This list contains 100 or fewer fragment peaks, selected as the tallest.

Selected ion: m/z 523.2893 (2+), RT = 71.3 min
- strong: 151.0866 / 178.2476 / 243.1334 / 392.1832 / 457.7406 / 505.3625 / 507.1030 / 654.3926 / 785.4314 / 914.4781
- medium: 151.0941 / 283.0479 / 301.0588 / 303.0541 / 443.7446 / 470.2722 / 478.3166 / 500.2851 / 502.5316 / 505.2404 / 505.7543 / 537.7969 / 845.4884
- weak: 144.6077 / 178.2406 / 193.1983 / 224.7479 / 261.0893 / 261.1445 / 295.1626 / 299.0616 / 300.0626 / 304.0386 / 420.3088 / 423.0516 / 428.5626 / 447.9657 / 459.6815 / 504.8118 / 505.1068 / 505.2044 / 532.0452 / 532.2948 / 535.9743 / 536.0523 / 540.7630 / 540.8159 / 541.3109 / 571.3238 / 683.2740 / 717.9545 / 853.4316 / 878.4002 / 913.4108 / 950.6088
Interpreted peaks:
243.13  y(2)-18
261.14  y(2)
392.18  y(3)
457.74  b(8)^2+
470.27  b(4)
541.31  b(5)
654.39  b(6)
785.43  b(7)
845.49  y(7)
914.48  b(8)
Proposed peptides:
1. AELRALMEL, 99%
Modified residues: none
Formula: C45H80N12O14S
Matched intensity: 38%
Bonds covered: 6 of 8
Organism: Homo sapiens
Measured neutral mass: 1044.564 Da

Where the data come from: The biological source of the sample is Homo sapiens. Sample details: material: CD34-enriched hematopoietic progenitor cells from mobilized blood; clinical group: benign (no hematological malignancy); extract: HLA class I peptides (W6/32 immunoaffinity); method: nano-LC-MS/MS, Orbitrap Fusion Lumos, CID, positive. Which protease was used? None; the peptides were measured undigested. The data were collected using CID fragmentation.